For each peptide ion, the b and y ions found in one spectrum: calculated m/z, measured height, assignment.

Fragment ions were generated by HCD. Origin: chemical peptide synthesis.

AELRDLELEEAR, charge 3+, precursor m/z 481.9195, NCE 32
175.119, 22 <y1>
201.087, 25 <b2>
246.156, 58 <y2>
293.153, 4 <b5(2+)>
309.166, 7 <y5(2+)>
314.171, 1 <b3>
349.695, 2 <b6(2+)>
375.199, 58 <y3>
414.217, 3 <b7(2+)>
470.272, 3 <b4>
504.241, 100 <y4>
565.794, 12 <y9(2+)>
585.299, 27 <b5>
617.325, 78 <y5>
622.336, 97 <y10(2+)>
686.857, 24 <y11(2+)>
698.383, 34 <b6>
746.368, 12 <y6>
827.426, 74 <b7>
859.452, 2 <y7>
940.510, 8 <b8>
974.479, 3 <y8>
1069.552, 2 <b9>

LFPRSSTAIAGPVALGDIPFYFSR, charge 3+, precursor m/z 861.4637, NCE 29
175.119, 4 <y1>
261.160, 7 <b2>
262.151, 6 <y2>
408.706, 9 <y6(2+)>
409.219, 10 <y3>
430.735, 3 <b8(2+)>
487.277, 3 <b9(2+)>
522.795, 6 <b10(2+)>
551.306, 12 <b11(2+)>
572.283, 6 <y4>
599.833, 15 <b12(2+)>
649.367, 19 <b13(2+)>
684.885, 15 <b14(2+)>
688.378, 1 <b6>
719.351, 4 <y5>
741.393, 7 <y13(2+)>
789.425, 3 <b7>
816.404, 100 <y6>
827.452, 4 <b17(2+)>
860.462, 21 <b8>
861.964, 9 <y16(2+)>
929.488, 40 <y7>
973.547, 33 <b9>
1044.584, 55 <b10>
1214.620, 40 <y10>
1285.658, 27 <y11>
1297.726, 6 <b13>
1368.763, 10 <b14>
1384.726, 3 <y12>
1481.779, 6 <y13>
1538.800, 4 <y14>
1653.896, 4 <b17>
1766.980, 1 <b18>

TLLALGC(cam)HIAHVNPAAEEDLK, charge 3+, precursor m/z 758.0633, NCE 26
147.113, 5 <y1>
215.139, 48 <b2>
260.197, 21 <y2>
328.223, 24 <b3>
399.260, 19 <b4>
504.266, 4 <y4>
512.344, 4 <b5>
594.321, 14 <b11(2+)>
611.807, 8 <y11(2+)>
643.856, 3 <b12(2+)>
700.877, 22 <b13(2+)>
704.346, 5 <y6>
772.397, 4 <y14(2+)>
820.440, 10 <b16(2+)>
852.412, 12 <y15(2+)>
872.436, 30 <y8>
880.923, 100 <y16(2+)>
937.465, 53 <y17(2+)>
972.983, 77 <y18(2+)>
986.479, 14 <y9>
1006.997, 26 <b19(2+)>
1029.526, 76 <y19(2+)>
1085.547, 9 <y10>
1222.606, 4 <y11>
1293.643, 5 <y12>

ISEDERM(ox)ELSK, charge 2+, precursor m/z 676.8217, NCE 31
147.113, 55 <y1>
201.123, 33 <b2>
234.145, 100 <y2>
312.157, 13 <y5(2+)>
347.229, 25 <y3>
439.190, 2 <b7(2+)>
445.193, 11 <b4>
454.729, 35 <y7(2+)>
476.271, 4 <y4>
503.711, 18 <b8(2+)>
512.242, 18 <y8(2+)>
576.764, 25 <y9(2+)>
620.280, 91 <y10(2+)>
623.307, 5 <y5>
730.337, 9 <b6>
779.408, 11 <y6>
877.372, 7 <b7>
908.451, 20 <y7>
1006.415, 64 <b8>
1023.478, 15 <y8>
1119.499, 38 <b9>
1152.520, 16 <y9>
1206.531, 24 <b10>
1239.552, 25 <y10>